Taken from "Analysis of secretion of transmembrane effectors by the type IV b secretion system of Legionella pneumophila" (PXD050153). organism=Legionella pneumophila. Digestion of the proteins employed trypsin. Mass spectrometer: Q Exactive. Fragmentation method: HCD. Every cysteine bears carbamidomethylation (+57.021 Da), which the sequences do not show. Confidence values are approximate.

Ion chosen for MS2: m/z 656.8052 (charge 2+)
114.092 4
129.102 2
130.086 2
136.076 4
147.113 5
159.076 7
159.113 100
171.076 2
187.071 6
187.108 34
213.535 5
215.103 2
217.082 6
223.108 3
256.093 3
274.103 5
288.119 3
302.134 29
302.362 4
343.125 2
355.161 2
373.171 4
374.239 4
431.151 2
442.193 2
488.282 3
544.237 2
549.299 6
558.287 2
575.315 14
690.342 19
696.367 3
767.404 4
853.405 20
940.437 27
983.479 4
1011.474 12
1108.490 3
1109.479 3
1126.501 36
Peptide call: SVDASYDSNNIK
Conf.: very high
Chemical formula: C54H85N15O23; Theoretical neutral mass: 1311.5943 Da; Precursor mass error: +1.2 ppm; Bond coverage: 9 of 11; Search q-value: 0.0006; Protein: DNA gyrase subunit B (gyrB, A0A378K0N5); Protein positions: 2-13; Neutral mass: 1311.596 Da
Assignments: 147.11 is y1, 374.24 is y3, 488.28 is y4, 575.32 is y5, 690.34 is y6, 853.41 is y7, 940.44 is y8, 1011.47 is y9, 1126.50 is y10, 187.11 is b2, 302.13 is b3, 373.17 is b4, 129.10 is y1-H2O, 130.09 is y1-NH3, 558.29 is y5-NH3, 1108.49 is y10-H2O, 1109.48 is y10-NH3, 355.16 is b4-H2O, 442.19 is b5-H2O, 159.11 is a2, 159.08 is int AS, 187.07 is int DA, 215.10 is int VD, 256.09 is int DAS-H2O, 274.10 is int DAS, 431.15 is int DSNN, 136.08 is imm Y